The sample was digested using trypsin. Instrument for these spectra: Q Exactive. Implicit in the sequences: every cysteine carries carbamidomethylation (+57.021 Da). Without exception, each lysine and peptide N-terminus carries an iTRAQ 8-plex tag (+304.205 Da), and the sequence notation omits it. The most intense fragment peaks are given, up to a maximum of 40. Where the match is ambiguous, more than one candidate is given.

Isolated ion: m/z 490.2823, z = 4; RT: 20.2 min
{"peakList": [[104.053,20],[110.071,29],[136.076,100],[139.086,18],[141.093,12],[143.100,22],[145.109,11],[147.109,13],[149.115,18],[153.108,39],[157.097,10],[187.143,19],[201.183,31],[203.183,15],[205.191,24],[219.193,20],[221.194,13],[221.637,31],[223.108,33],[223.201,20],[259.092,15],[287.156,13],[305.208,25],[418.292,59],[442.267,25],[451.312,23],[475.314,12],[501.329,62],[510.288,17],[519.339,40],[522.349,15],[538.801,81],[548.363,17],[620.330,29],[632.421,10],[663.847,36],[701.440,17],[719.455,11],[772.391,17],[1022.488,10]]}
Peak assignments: 136.076 is immonium Y; 305.208 is intact tag; 418.292 is b1+; 451.312 is y1+; 501.329 is b2-H2O+; 510.288 is y6++; 519.339 is b2+; 538.801 is y7++; 548.363 is y2+; 620.330 is y8++; 632.421 is b3+; 663.847 is y9++; 701.440 is b4-H2O+; 719.455 is b4+
Sequence: LTLSYGGEREPK
Posterior probability: 0.99
Next best: none found
Chemical formula: C73[13C]14H144N22[15N]2O26 | Calculated monoisotopic mass: 1957.1094 Da | Error: -4.7 ppm | Explained intensity: 51% | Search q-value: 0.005 | Source protein: Annexin (A0A9E8K439) | Organism: Ctenopharyngodon idella | Measured neutral mass: 1957.100 Da